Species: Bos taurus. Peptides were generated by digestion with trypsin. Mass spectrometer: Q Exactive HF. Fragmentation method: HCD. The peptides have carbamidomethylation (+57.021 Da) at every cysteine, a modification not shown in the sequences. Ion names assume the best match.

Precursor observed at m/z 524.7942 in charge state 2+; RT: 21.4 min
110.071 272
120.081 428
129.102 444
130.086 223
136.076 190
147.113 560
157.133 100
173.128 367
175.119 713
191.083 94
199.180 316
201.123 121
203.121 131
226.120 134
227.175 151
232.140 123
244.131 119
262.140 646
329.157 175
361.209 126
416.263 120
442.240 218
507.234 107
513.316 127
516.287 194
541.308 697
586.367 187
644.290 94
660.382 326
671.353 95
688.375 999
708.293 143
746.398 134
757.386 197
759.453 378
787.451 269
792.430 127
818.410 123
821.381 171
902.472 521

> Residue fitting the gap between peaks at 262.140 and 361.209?
The distance between the peaks is 99.069, which fits the residue mass of valine (V), 99.068.

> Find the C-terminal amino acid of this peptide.
Lysine (K)

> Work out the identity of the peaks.
y1 +K at 147.113, y2 +D at 262.140, y3 +V at 361.209, b3 +RGD at 329.157, b4 +I at 442.240, b5 +V at 541.308, b6 +F at 688.375, b7 +V at 787.451, b8 +D at 902.472, y1-H2O at 129.102, y1-NH3 at 130.086, y2-H2O at 244.131, b6-NH3 at 671.353, a5 at 513.316, a6 at 660.382, a7 at 759.453, precursor-NH3 2+ at 516.287, immonium F at 120.081

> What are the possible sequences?
1. RGDIVFVDK - very strong, 99%

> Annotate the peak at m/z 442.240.
It is b4 at m/z 442.240: the first 4 residues (RGDI), charge 1+.